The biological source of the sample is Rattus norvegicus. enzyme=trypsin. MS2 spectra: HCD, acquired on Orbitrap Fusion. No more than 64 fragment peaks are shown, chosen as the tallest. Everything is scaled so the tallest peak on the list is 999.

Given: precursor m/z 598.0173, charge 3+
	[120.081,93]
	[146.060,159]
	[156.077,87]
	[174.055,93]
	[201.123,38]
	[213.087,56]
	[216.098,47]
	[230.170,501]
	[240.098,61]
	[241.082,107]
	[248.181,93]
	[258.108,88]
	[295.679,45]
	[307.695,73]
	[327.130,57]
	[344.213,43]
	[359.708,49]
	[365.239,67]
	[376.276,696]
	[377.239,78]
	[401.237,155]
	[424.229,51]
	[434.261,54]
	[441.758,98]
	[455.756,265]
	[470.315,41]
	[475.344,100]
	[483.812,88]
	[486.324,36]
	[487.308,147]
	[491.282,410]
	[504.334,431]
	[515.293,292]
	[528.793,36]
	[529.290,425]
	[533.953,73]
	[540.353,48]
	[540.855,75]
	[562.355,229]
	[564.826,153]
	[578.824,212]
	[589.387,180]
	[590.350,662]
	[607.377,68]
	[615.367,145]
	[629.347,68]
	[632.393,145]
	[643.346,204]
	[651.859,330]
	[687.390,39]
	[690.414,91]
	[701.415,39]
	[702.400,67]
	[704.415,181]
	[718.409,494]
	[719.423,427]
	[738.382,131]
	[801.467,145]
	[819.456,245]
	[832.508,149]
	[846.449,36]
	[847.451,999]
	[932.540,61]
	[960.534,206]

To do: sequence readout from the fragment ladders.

Precursor: m/z 598.0173; charge: 3+; neutral mass: 1791.030 Da.

We read the y series from the C-terminus, starting from water plus a proton (19.018):
y1 376.276: +357.258 = K(+229.16)
y2 504.334: +128.058 = Q
y3 632.393: +128.059 = Q
y4 719.423: +87.030 = S
y5 832.508: +113.085 = L/I
Mass difference, last y ion to MH+: 959.53 = residues not identified by this step

The b ladder begins at 1.007 (a proton) and is read from the N-terminus:
b1 377.239: +376.232 = F with the terminal +229.16
b2 434.261: +57.022 = G
b3 491.282: +57.021 = G
b4 590.350: +99.068 = V
b5 718.409: +128.059 = Q
b6 847.451: +129.042 = E
b7 960.534: +113.083 = L/I

Match: (tmt)-FGGVQELLSQQK(tmt), calculated mass 1791.030 Da. These steps cannot tell L from I.

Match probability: 0.99
Labelled peaks: b6 847.451; y1 376.276; b4 590.350; intact tag 230.170; b5 718.409; y2 504.334; y4 719.423; b3 491.282; a6 819.456; a4 562.355; b7 960.534; y5 832.508; y2-NH3 487.308; y3 632.393; y3-NH3 615.367; Imm-F 120.081; a5 690.414; internal-QE 258.108; b1 377.239; y4-NH3 702.400; internal-QE-H2O 240.098; a7 932.540; b2 434.261; internal-SQ 216.098; y4-H2O 701.415; internal-LS 201.123; y2-H2O 486.324